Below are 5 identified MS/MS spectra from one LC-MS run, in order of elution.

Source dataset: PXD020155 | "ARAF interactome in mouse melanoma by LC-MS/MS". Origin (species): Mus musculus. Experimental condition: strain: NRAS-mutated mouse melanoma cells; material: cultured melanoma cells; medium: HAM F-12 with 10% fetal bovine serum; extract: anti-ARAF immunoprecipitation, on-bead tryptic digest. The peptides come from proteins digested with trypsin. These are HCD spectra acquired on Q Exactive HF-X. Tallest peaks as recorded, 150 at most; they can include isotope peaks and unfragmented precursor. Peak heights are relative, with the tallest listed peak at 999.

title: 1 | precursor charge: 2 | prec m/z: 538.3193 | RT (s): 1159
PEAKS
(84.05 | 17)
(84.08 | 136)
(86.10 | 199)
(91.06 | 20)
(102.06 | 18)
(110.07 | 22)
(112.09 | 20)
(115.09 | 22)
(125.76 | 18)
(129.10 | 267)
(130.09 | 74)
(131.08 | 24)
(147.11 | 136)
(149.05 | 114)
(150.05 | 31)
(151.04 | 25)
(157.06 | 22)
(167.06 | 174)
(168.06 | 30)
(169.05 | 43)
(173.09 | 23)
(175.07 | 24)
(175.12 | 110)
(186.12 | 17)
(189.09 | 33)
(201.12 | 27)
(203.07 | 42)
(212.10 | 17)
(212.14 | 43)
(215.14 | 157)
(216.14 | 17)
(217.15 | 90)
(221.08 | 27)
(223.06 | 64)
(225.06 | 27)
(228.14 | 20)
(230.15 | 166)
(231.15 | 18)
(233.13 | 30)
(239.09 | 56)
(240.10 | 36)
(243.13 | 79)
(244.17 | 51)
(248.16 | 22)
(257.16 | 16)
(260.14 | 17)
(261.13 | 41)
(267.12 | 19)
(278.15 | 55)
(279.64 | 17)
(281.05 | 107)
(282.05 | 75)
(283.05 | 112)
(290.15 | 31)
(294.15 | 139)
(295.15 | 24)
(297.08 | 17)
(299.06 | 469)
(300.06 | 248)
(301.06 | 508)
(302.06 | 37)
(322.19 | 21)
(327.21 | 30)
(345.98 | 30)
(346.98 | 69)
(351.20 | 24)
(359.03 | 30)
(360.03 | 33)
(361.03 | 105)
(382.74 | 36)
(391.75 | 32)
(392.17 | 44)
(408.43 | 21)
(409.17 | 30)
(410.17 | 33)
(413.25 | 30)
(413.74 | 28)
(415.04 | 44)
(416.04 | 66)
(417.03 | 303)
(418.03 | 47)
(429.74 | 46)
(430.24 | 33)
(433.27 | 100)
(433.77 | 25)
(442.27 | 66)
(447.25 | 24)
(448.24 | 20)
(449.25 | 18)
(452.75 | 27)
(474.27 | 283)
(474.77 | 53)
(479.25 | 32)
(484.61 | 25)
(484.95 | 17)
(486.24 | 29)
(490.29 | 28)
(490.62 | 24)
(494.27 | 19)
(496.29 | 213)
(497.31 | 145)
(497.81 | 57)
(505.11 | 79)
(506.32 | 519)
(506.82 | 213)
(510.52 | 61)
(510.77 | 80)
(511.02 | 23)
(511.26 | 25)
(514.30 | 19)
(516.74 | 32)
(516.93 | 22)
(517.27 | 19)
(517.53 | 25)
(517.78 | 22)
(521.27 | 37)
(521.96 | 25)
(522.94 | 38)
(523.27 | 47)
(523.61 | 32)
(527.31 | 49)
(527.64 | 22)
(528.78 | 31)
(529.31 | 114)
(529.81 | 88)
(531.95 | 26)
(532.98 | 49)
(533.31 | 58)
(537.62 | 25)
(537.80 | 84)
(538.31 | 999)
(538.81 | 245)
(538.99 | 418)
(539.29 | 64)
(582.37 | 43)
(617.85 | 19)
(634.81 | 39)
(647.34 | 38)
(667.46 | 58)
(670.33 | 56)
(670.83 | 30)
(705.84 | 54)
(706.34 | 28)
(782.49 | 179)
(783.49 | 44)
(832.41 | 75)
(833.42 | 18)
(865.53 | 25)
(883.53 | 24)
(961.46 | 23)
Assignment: LGRLVKDM(+15.99)K
Confidence: highly likely
Peak labels:
147.11	y1 +K
294.15	y2 +M(+15.99)
409.17	y3 +D
327.21	b3 +LGR
667.46	b6 +LVK
782.49	b7 +D
391.75	b7++
129.10	y1-H2O
130.09	y1-NH3
230.15	y2-CH4SO
212.14	b4-NH3++
382.74	b7-H2O++
506.32	p-CH4SO++
529.31	p-H2O++
84.08	imm(K-NH3)
86.10	imm(L/I)
112.09	imm(R-NH3)
231.15	y2-CH4SO 13C
295.15	y2 13C
506.82	p-CH4SO++ 13C
529.81	p-H2O++ 13C
783.49	b7 13C
Another precursor seems to contribute: LEGQAQAETK (2+, m/z 537.77): b2 243.13, y2 248.16, y4 448.24, y6 647.34, y8 832.41, y9 961.46

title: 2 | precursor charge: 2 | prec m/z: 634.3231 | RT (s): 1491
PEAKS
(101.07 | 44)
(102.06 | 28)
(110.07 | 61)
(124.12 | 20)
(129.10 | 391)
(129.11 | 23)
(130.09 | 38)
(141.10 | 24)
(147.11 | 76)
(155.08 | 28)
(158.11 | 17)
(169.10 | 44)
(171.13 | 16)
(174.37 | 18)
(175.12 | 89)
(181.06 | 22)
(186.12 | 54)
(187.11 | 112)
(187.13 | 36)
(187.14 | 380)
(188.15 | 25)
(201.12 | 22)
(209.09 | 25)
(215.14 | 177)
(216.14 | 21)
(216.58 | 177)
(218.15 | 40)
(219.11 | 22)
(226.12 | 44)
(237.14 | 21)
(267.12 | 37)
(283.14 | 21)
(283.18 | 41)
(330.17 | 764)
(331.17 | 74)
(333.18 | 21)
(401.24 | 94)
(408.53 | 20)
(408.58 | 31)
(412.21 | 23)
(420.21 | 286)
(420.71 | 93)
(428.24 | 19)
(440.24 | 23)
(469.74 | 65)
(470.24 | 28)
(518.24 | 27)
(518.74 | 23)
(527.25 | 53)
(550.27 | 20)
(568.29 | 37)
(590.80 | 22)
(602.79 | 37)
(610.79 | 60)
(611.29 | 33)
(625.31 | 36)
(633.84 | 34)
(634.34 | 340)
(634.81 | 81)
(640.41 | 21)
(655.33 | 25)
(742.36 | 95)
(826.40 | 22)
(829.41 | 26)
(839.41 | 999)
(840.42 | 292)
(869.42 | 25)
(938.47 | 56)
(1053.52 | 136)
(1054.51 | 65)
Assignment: TLDVPSSQQHR
Confidence: almost certain
Peak labels:
175.12	y1 +R
440.24	y3 +QH
568.29	y4 +Q
655.33	y5 +S
742.36	y6 +S
839.41	y7 +P
420.21	y7++
938.47	y8 +V
469.74	y8++
1053.52	y9 +D
527.25	y9++
215.14	b2 +TL
330.17	b3 +D
187.14	a2
625.31	p-H2O++
101.07	imm(Q)
110.07	imm(H)
129.11	imm(R)
188.15	a2 13C
331.17	b3 13C
420.71	y7++ 13C
840.42	y7 13C
1054.51	y9 13C

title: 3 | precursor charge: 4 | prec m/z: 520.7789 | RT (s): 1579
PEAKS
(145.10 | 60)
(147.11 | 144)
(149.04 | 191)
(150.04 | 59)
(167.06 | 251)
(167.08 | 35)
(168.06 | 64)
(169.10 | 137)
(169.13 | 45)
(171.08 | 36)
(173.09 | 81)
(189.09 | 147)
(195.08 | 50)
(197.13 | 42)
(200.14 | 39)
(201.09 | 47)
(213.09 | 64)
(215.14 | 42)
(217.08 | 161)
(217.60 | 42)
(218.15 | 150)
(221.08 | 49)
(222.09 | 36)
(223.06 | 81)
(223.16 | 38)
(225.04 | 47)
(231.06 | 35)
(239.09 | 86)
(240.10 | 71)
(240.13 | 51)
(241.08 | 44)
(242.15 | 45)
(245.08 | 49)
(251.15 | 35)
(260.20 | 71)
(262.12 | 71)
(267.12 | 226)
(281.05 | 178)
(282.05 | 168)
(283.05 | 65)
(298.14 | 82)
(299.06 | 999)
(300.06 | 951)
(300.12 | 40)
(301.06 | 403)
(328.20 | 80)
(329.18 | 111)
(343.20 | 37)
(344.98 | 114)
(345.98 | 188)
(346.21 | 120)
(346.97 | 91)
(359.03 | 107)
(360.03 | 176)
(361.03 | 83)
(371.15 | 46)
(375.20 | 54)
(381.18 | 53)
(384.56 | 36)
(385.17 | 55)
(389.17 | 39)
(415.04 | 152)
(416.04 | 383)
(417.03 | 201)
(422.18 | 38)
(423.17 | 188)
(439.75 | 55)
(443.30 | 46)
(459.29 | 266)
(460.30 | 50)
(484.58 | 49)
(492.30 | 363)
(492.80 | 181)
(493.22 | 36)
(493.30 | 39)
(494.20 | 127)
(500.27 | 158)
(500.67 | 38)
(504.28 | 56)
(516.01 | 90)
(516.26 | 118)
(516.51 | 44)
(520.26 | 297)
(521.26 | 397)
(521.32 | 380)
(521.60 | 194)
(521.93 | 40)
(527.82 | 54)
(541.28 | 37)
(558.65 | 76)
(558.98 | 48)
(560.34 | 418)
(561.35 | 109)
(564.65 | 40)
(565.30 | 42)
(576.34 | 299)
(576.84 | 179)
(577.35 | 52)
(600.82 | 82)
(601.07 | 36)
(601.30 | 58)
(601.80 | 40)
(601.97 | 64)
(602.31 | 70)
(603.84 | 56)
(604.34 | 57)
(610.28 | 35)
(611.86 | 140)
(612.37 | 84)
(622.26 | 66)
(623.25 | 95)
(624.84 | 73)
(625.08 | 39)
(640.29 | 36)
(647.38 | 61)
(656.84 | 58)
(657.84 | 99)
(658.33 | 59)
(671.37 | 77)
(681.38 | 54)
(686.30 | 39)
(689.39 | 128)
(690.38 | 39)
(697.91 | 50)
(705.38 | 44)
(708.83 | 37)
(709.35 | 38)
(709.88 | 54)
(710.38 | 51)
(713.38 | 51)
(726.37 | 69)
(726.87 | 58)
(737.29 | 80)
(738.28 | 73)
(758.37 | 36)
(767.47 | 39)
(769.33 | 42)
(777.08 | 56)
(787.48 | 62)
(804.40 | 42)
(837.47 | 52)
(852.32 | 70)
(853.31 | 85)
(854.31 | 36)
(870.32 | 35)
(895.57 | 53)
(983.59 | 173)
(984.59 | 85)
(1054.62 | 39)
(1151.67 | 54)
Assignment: SETAPAETAAPAPVEKSPAKK
Confidence: almost certain
Peak labels:
147.11	y1 +K
443.30	y4 +PAK
983.59	y9
492.30	y9++
1054.62	y10 +A
527.82	y10++
1151.67	y11 +P
576.34	y11++
384.56	y11+++
611.86	y12++ +A
647.38	y13++ +A
697.91	y14++ +T
564.65	y17+++ +PAE
217.08	b2 +SE
389.17	b4 +TA
686.30	b7 +PAE
689.39	y14-NH3++
837.47	y17-H2O++
300.12	b3-H2O
371.15	b4-H2O
769.33	b8-H2O
189.09	a2
492.80	y9++ 13C
493.30	y9++ 13C2
576.84	y11++ 13C
577.35	y11++ 13C2
612.37	y12++ 13C
984.59	y9 13C

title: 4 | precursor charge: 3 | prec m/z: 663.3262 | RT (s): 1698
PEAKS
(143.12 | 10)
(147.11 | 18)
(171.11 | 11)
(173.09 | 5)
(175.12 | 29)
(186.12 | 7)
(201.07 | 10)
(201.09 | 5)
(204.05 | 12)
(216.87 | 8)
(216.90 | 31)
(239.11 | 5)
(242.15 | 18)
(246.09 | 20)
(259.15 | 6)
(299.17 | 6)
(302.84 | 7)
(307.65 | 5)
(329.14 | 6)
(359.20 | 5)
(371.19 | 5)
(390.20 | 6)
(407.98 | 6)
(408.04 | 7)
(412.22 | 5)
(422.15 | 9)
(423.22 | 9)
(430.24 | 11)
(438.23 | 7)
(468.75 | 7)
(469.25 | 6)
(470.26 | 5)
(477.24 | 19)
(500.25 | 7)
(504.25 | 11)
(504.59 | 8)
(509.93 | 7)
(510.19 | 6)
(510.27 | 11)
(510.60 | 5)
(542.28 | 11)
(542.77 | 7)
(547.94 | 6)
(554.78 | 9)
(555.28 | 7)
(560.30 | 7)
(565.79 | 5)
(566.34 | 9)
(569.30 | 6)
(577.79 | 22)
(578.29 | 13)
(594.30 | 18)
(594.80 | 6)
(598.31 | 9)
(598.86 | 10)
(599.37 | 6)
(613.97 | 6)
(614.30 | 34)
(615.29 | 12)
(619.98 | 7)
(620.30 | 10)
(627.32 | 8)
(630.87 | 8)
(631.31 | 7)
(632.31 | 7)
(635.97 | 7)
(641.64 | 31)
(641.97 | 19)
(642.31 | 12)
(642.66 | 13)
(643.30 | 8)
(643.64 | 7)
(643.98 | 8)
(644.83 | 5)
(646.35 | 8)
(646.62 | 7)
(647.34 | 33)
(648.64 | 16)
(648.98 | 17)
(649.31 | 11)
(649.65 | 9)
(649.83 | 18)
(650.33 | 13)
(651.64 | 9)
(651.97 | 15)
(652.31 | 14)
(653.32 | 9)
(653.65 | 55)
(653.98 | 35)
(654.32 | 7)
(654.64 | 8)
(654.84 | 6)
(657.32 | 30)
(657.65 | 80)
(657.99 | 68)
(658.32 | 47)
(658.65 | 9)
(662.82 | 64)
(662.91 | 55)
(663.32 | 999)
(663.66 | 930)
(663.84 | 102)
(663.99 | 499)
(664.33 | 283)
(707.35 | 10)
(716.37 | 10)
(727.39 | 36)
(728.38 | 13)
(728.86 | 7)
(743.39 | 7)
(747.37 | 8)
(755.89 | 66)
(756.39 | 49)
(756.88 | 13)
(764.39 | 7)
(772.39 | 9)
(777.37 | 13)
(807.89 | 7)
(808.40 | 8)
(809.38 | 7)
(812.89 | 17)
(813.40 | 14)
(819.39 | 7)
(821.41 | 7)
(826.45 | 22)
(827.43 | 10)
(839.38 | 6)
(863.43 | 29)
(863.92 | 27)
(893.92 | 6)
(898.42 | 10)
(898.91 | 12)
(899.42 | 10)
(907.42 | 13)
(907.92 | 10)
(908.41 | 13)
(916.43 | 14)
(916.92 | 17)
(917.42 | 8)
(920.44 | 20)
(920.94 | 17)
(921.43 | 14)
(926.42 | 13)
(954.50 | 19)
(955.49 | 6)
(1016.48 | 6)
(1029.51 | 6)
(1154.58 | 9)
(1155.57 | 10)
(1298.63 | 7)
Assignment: MNTNPSRGPYHFRAPSR
Confidence: highly likely
Peak labels:
175.12	y1 +R
359.20	y3 +PS
430.24	y4 +A
565.79	y9++
594.30	y10++ +G
764.39	y13++ +PSR
821.41	y14++ +N
547.94	y14+++
246.09	b2 +MN
863.92	b15++
907.42	b16++ +S
569.30	y5-NH3
716.37	y6-NH3
1016.48	y8-NH3
707.35	y12-NH3++
755.89	y13-NH3++
812.89	y14-NH3++
863.43	y15-NH3++
920.44	y16-NH3++
898.42	b16-H2O++
898.91	b16-NH3++
657.32	p-H2O+++
657.65	p-NH3+++
663.32	p+++
658.32	internal PSRGPY
594.80	y10++ 13C
657.99	p-NH3+++ 13C
663.66	p+++ 13C
756.39	y13-NH3++ 13C
813.40	y14-NH3++ 13C
907.92	b16++ 13C
920.94	y16-NH3++ 13C
Another precursor seems to contribute: AVAEQVLHSQSR (2+, m/z 662.85): b2 171.11, b3 242.15, y3 390.20, y4 477.24, b6 598.31, y7 826.45, y8 954.50, y10 1154.58

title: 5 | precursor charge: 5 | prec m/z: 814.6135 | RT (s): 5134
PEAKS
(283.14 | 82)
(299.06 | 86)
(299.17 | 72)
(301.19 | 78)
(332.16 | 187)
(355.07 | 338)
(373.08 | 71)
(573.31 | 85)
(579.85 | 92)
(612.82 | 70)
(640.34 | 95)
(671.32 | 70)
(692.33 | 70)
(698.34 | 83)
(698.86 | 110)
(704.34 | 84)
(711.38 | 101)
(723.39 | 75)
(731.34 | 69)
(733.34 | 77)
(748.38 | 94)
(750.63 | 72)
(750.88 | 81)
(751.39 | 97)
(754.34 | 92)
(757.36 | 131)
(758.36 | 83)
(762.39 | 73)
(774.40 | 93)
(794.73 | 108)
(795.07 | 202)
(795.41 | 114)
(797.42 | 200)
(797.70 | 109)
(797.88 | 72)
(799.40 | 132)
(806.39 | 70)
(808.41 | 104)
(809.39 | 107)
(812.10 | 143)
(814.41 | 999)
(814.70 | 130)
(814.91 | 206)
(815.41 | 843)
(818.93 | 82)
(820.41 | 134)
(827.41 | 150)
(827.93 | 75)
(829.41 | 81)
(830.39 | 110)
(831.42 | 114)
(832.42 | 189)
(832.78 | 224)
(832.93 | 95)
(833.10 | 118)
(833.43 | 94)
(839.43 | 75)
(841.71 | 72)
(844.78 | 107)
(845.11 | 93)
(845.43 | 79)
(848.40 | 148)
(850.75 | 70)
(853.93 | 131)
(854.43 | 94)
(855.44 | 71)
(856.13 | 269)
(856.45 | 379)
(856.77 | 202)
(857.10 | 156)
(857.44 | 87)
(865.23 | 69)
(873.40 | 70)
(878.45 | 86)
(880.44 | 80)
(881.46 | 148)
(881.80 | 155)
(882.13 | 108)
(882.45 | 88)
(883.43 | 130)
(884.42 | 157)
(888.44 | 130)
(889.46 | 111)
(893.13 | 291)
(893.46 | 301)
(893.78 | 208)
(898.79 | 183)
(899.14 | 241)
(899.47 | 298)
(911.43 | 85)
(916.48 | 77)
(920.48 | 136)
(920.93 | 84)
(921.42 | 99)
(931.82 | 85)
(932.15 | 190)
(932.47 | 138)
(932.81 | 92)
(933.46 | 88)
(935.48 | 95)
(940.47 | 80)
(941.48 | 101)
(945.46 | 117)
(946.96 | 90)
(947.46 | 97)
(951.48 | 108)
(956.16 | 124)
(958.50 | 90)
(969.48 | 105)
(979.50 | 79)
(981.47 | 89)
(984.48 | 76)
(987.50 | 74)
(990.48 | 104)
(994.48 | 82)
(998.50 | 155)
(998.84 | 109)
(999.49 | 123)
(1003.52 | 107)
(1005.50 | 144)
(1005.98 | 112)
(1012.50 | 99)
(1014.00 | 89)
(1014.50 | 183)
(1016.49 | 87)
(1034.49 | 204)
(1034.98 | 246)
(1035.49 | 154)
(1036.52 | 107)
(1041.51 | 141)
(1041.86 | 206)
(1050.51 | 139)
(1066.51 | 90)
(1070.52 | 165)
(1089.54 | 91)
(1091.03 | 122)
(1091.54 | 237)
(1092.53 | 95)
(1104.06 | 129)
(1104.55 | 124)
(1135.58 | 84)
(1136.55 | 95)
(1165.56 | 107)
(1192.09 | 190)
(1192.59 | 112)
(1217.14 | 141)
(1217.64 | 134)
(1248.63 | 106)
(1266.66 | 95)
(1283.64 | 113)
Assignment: M(+15.99)ALIQMGSVEEAVQALIELHNHDLGENHHLRVSFSK
Confidence: highly likely
Peak labels:
612.82	y10++
762.39	y13++ +LGE
888.44	y15++ +HD
945.46	y16++ +N
1014.00	y17++ +H
1070.52	y18++ +L
794.73	y20+++ +IE
832.42	y21+++ +L
1283.64	y22++ +A
856.13	y22+++
898.79	y23+++ +Q
931.82	y24+++ +V
998.50	y26+++ +EA
1041.51	y27+++ +E
748.38	y33^5
332.16	b3 +M(+15.99)AL
573.31	b5 +IQ
704.34	b6 +M
848.40	b8 +GS
1005.50	y17-NH3++
640.34	b6-CH4SO
830.39	b8-H2O
795.07	y20+++ 13C
932.15	y24+++ 13C
998.84	y26+++ 13C
1014.50	y17++ 13C